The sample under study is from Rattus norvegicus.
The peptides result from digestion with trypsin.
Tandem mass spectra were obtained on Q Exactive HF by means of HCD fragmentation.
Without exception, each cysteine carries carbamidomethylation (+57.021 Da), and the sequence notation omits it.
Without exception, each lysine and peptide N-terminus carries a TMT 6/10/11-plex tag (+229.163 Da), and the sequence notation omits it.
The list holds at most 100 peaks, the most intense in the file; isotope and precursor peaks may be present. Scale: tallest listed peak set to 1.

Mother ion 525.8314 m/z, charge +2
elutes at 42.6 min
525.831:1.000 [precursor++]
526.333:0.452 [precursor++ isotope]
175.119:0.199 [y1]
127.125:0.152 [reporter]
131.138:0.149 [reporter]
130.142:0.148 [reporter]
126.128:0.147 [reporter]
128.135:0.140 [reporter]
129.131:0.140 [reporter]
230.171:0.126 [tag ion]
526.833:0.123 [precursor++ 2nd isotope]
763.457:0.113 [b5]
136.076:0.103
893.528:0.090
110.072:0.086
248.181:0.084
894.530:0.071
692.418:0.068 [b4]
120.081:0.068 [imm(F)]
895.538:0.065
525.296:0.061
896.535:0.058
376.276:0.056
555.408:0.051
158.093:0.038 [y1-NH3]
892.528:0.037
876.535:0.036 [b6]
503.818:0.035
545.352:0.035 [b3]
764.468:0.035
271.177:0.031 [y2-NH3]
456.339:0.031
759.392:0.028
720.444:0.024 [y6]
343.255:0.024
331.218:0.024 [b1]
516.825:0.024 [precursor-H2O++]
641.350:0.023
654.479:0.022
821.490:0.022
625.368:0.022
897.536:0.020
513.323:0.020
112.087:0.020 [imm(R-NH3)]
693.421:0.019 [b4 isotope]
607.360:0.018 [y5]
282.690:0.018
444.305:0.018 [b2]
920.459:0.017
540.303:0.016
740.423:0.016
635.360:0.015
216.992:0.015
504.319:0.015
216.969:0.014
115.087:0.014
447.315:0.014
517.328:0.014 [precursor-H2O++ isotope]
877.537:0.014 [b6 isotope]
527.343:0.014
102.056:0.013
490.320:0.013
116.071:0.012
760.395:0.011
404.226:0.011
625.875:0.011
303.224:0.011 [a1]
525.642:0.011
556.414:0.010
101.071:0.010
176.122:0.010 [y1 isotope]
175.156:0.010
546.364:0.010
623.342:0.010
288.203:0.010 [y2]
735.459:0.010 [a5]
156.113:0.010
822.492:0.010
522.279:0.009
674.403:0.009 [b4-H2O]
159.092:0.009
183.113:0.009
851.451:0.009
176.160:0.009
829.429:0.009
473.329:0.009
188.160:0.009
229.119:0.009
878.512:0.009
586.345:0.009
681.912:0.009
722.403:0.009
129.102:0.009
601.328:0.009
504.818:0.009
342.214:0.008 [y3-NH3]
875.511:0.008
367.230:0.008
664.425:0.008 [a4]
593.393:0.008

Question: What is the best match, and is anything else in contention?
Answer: TLTFALR
Confidence: secure
Alternatives: nothing close

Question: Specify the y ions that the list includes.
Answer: y1, y2, y5 and y6.